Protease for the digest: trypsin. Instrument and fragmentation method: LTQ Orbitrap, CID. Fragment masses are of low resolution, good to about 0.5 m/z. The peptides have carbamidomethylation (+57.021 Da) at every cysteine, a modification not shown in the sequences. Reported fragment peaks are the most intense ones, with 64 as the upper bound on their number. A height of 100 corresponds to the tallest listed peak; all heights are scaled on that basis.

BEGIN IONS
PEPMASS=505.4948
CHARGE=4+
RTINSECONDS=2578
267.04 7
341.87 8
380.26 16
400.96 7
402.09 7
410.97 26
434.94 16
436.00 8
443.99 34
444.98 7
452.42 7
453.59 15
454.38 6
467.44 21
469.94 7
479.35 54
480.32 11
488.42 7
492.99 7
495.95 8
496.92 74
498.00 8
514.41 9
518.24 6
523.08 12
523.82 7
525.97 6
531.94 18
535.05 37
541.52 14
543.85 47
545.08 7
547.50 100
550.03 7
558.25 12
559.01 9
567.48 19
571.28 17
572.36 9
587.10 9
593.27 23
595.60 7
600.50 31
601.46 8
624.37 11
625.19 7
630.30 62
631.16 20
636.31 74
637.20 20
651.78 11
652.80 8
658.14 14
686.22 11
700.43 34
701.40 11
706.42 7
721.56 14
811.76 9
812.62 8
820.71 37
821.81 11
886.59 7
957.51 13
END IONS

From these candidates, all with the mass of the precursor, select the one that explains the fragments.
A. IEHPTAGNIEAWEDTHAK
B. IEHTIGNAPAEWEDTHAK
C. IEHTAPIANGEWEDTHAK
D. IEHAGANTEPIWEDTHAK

A, sequence IEHPTAGNIEAWEDTHAK. Matched b and y ion counts: 24 for A, 15 for B, 13 for C and 13 for D.

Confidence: 99%
Fragment ions: b3 = 380.26; b8^2 = 410.97; y7^2 = 443.99; b9^2 = 467.44; y8^2 = 479.35; b10^2 = 531.94; y9^2 = 543.85; y15^3 = 547.50; b11^2 = 567.48; y5 = 571.28; y5 M+1 = 572.36; y16^3 = 593.27; y10^2 = 600.50; y17^3 = 636.31; y12^2 = 686.22; y6 = 700.43; y6 M+1 = 701.40; b7 = 706.42; y13^2 = 721.56; y15^2 = 820.71; y7 = 886.59; y8 = 957.51